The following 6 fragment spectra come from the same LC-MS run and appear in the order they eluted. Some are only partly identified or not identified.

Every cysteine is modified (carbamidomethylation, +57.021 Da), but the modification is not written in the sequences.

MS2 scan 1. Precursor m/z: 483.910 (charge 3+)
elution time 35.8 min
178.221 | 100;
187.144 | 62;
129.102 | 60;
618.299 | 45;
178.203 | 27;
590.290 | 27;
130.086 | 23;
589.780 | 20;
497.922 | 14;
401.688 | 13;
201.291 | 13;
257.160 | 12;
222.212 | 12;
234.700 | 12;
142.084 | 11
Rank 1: TIK[GG]DCKWQEK (tentative)
Precursor neutral mass: 1448.708 Da
Peak assignments:
178.221 | 100 [unknown];
187.144 | 62 [a2];
129.102 | 60 [y1-H2O];
618.299 | 45 [y8^2+];
178.203 | 27 [unknown];
590.290 | 27 [y4];
130.086 | 23 [y1-NH3];
589.780 | 20 [unknown];
497.922 | 14 [unknown];
401.688 | 13 [unknown];
201.291 | 13 [unknown];
257.160 | 12 [unknown];
222.212 | 12 [unknown];
234.700 | 12 [unknown];
142.084 | 11 [unknown]

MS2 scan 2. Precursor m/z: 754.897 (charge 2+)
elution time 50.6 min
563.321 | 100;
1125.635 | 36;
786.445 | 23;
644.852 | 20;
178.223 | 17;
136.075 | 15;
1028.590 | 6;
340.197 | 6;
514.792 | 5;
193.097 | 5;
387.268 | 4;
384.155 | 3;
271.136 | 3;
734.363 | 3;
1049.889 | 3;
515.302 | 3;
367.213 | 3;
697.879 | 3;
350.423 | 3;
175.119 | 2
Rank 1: GYYPK[GG]GGGEVIVR (firm)
Calculated monoisotopic mass: 1507.7783 Da | Taxon: Homo sapiens | Precursor neutral mass: 1507.779 Da
Peak assignments:
563.321 | 100 [y10^2+];
1125.635 | 36 [y10];
786.445 | 23 [y8];
644.852 | 20 [y11^2+];
178.223 | 17 [unknown];
136.075 | 15 [imm(Y)];
1028.590 | 6 [y9];
340.197 | 6 [internal PK[GG]];
514.792 | 5 [y9^2+];
193.097 | 5 [a2];
387.268 | 4 [y3];
384.155 | 3 [b3];
271.136 | 3 [unknown];
734.363 | 3 [unknown];
1049.889 | 3 [unknown];
515.302 | 3 [unknown];
367.213 | 3 [unknown];
697.879 | 3 [unknown];
350.423 | 3 [unknown];
175.119 | 2 [y1]

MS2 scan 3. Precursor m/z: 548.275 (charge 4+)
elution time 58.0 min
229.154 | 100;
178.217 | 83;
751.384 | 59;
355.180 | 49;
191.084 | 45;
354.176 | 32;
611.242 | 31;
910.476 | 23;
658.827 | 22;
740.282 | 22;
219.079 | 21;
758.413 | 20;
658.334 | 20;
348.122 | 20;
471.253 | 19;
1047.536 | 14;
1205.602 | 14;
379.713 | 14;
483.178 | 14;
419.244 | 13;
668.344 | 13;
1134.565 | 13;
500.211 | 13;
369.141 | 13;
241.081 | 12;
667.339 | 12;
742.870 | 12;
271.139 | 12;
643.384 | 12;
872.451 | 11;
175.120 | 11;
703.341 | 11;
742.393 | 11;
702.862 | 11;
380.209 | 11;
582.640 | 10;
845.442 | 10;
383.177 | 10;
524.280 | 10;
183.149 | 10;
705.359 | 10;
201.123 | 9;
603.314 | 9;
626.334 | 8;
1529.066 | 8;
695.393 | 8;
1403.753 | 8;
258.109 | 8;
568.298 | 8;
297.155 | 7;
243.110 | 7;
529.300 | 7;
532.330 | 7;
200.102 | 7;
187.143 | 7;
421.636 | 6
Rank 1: SMEVK[GG]PAQASHTNYLLMR (firm)
Calculated monoisotopic mass: 2189.0721 Da | Taxon: Homo sapiens | Precursor neutral mass: 2189.071 Da
Peak assignments:
229.154 | 100 [unknown];
178.217 | 83 [unknown];
751.384 | 59 [y13^2+];
355.180 | 49 [unknown];
191.084 | 45 [a2];
354.176 | 32 [unknown];
611.242 | 31 [unknown];
910.476 | 23 [y7];
658.827 | 22 [y11-NH3^2+];
740.282 | 22 [unknown];
219.079 | 21 [b2];
758.413 | 20 [unknown];
658.334 | 20 [y11-H2O^2+];
348.122 | 20 [b3];
471.253 | 19 [internal EVK[GG]];
1047.536 | 14 [y8];
1205.602 | 14 [y10];
379.713 | 14 [unknown];
483.178 | 14 [unknown];
419.244 | 13 [y3];
668.344 | 13 [unknown];
1134.565 | 13 [y9];
500.211 | 13 [unknown];
369.141 | 13 [unknown];
241.081 | 12 [unknown];
667.339 | 12 [y11^2+];
742.870 | 12 [y13-NH3^2+];
271.139 | 12 [internal AQA];
643.384 | 12 [unknown];
872.451 | 11 [y14^2+];
175.120 | 11 [y1];
703.341 | 11 [unknown];
742.393 | 11 [unknown];
702.862 | 11 [y12^2+];
380.209 | 11 [unknown];
582.640 | 10 [unknown];
845.442 | 10 [unknown];
383.177 | 10 [unknown];
524.280 | 10 [y8^2+];
183.149 | 10 [unknown];
705.359 | 10 [unknown];
201.123 | 9 [unknown];
603.314 | 9 [y10^2+];
626.334 | 8 [unknown];
1529.066 | 8 [unknown];
695.393 | 8 [y5];
1403.753 | 8 [unknown];
258.109 | 8 [unknown];
568.298 | 8 [unknown];
297.155 | 7 [internal PAQ];
243.110 | 7 [unknown];
529.300 | 7 [unknown];
532.330 | 7 [y4];
200.102 | 7 [unknown];
187.143 | 7 [unknown];
421.636 | 6 [unknown]

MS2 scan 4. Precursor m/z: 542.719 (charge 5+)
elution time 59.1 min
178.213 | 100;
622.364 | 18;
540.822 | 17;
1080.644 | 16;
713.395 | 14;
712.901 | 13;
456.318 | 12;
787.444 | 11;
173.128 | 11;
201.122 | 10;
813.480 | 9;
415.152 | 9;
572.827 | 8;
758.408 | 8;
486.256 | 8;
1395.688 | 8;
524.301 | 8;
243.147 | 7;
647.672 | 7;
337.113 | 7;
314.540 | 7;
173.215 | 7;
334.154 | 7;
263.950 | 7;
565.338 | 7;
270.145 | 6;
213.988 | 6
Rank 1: TQKPPQKPAPAVVSVTPAVK[GG]DPLVK (tentative)
Precursor neutral mass: 2708.559 Da
Peak assignments:
178.213 | 100 [unknown];
622.364 | 18 [b12^2+];
540.822 | 17 [y9^2+];
1080.644 | 16 [y9];
713.395 | 14 [unknown];
712.901 | 13 [unknown];
456.318 | 12 [y4];
787.444 | 11 [unknown];
173.128 | 11 [unknown];
201.122 | 10 [unknown];
813.480 | 9 [y6];
415.152 | 9 [unknown];
572.827 | 8 [b11^2+];
758.408 | 8 [unknown];
486.256 | 8 [unknown];
1395.688 | 8 [unknown];
524.301 | 8 [unknown];
243.147 | 7 [unknown];
647.672 | 7 [unknown];
337.113 | 7 [unknown];
314.540 | 7 [unknown];
173.215 | 7 [unknown];
334.154 | 7 [unknown];
263.950 | 7 [unknown];
565.338 | 7 [unknown];
270.145 | 6 [internal TPA];
213.988 | 6 [unknown]

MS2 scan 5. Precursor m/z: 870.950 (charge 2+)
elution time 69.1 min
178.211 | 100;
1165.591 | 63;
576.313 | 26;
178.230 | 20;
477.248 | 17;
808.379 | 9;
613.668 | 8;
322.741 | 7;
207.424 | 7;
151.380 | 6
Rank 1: YAK[GG]VPLFSPNFSEK (tentative)
Precursor neutral mass: 1739.885 Da
Peak assignments:
178.211 | 100 [unknown];
1165.591 | 63 [y10];
576.313 | 26 [b4];
178.230 | 20 [unknown];
477.248 | 17 [b3];
808.379 | 9 [y7];
613.668 | 8 [unknown];
322.741 | 7 [unknown];
207.424 | 7 [unknown];
151.380 | 6 [unknown]

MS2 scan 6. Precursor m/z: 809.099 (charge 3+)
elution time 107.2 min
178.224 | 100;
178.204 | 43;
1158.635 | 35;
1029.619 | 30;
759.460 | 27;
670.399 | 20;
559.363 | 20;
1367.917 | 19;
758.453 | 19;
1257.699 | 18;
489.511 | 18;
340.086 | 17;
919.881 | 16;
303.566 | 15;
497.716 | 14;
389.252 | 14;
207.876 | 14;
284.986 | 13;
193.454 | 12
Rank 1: MTENTLLFAFVEGTLAQAVK[GG]K (good)
Calculated monoisotopic mass: 2424.2723 Da | Taxon: Homo sapiens | Precursor neutral mass: 2424.275 Da
Peak assignments:
178.224 | 100 [unknown];
178.204 | 43 [unknown];
1158.635 | 35 [y10];
1029.619 | 30 [y9];
759.460 | 27 [unknown];
670.399 | 20 [y5-NH3];
559.363 | 20 [y4];
1367.917 | 19 [unknown];
758.453 | 19 [y6];
1257.699 | 18 [y11];
489.511 | 18 [unknown];
340.086 | 17 [unknown];
919.881 | 16 [unknown];
303.566 | 15 [unknown];
497.716 | 14 [unknown];
389.252 | 14 [y2];
207.876 | 14 [unknown];
284.986 | 13 [unknown];
193.454 | 12 [unknown]

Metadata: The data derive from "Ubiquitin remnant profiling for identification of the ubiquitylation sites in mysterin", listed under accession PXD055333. Organism(s): Homo sapiens. Recorded for this sample: strain: HEK293T; material: cells; genotype: mysterin RING finger mutant (H4014N) overexpression; extract: K-ε-GG ubiquitin remnant peptide enrichment. The proteins had been digested by trypsin. Tandem mass spectra were obtained on Orbitrap Fusion Lumos by means of HCD fragmentation.